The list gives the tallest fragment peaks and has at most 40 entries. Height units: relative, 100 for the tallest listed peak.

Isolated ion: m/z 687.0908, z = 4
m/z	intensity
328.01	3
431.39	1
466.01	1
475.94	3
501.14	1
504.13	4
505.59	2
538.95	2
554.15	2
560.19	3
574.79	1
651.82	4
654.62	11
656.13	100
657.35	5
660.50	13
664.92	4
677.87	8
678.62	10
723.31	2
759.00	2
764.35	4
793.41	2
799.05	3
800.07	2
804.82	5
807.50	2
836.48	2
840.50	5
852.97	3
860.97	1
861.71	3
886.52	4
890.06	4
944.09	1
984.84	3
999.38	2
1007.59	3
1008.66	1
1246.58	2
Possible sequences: no confident match
Observed mass: 2744.334 Da

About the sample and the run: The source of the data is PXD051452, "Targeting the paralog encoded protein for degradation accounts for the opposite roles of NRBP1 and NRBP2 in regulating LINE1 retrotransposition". Species of origin: Homo sapiens. Conditions of this sample: strain: MCF-7; material: cells; extract: immunoprecipitate, in-gel trypsin digest. Proteins were proteolysed with trypsin. MS2 resolution: low (0.5 m/z tolerance).